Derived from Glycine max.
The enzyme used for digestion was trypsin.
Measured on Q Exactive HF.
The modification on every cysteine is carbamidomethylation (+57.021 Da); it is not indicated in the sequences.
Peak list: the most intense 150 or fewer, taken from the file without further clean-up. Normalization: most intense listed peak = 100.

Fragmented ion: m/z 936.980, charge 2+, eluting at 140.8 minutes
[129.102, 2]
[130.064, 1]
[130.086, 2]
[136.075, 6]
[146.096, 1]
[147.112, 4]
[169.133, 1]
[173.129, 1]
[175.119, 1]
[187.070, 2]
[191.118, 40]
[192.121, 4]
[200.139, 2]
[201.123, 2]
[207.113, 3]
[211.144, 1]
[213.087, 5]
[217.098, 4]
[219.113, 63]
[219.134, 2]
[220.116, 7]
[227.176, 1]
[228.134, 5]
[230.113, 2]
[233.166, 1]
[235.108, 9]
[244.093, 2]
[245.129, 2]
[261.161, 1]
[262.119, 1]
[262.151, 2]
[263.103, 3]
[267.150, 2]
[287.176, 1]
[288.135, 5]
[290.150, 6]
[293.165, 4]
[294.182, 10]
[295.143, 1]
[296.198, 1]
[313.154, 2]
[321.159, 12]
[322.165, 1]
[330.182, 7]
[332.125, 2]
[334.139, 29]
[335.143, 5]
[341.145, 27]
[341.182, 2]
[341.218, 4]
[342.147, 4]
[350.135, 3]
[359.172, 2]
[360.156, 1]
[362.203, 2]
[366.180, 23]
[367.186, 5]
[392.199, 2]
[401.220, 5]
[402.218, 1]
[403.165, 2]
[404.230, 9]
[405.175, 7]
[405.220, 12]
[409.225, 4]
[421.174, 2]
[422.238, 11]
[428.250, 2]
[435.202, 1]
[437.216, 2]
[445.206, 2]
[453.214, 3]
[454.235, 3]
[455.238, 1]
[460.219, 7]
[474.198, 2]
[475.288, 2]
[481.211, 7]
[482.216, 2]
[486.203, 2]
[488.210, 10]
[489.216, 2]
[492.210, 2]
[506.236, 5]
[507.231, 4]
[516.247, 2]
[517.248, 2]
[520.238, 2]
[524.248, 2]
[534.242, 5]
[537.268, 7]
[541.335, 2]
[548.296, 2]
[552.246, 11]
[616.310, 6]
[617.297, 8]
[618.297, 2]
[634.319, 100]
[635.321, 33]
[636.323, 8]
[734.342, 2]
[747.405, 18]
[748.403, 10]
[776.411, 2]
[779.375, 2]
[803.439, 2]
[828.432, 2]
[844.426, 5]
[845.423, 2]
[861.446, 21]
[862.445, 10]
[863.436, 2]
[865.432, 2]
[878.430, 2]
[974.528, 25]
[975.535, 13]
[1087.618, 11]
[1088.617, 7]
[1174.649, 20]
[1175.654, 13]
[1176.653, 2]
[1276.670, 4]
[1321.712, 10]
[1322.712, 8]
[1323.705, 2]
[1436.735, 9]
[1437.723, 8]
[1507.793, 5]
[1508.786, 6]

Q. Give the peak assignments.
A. y1-H2O = 129.102 | y1-NH3 = 130.086 | y1 = 147.112 | SL-CO internal = 173.129 | AD internal = 187.070 | a2 = 191.118 | a2+i = 192.121 | LN-CO internal = 200.139 | SL internal = 201.123 | LP internal = 211.144 | PD internal = 213.087 | b2 = 219.113 | b2+i = 220.116 | LL internal = 227.176 | LN internal = 228.134 | DQ internal = 244.093 | DF internal = 263.103 | AFA internal = 290.150 | y2 = 294.182 | DFS-H2O internal = 332.125 | FAD internal = 334.139 | FAD internal+i = 335.143 | PDQ internal = 341.145 | LLN internal = 341.218 | PDQ internal+i = 342.147 | DFS internal = 350.135 | b3 = 366.180 | b3+i = 367.186 | y3-H2O = 404.230 | AFAD internal = 405.175 | y3-NH3 = 405.220 | a4 = 409.225 | y3 = 422.238 | SLLN internal = 428.250 | b4 = 437.216 | FADF internal = 481.211 | FADF internal+i = 482.216 | PDQF internal = 488.210 | PDQF internal+i = 489.216 | y4-NH3 = 520.238 | a5 = 524.248 | b5-H2O = 534.242 | y4 = 537.268 | b5 = 552.246 | y5-H2O = 616.310 | y5-NH3 = 617.297 | y5-NH3+i = 618.297 | y5 = 634.319 | y5+i = 635.321 | y5+2i = 636.323 | y6 = 747.405 | y6+i = 748.403 | y7-NH3 = 844.426 | y7-NH3+i = 845.423 | y7 = 861.446 | y7+i = 862.445 | y15(2+) = 863.436 | y8 = 974.528 | y8+i = 975.535 | y9 = 1087.618 | y9+i = 1088.617 | y10 = 1174.649 | y10+i = 1175.654 | y10+2i = 1176.653 | y11 = 1321.712 | y11+i = 1322.712 | y11+2i = 1323.705 | y12 = 1436.735 | y13 = 1507.793 | y13+i = 1508.786

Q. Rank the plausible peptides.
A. FAFADFSLLNLPDQFK, 0.99
Likely interfering peptide: AYADAVPSWDNIVIAYEPVWAIGTGK [z=3] - b2 = 235.108 | y4 = 362.203 | b4 = 421.174 | y5 = 475.288 | b5 = 492.210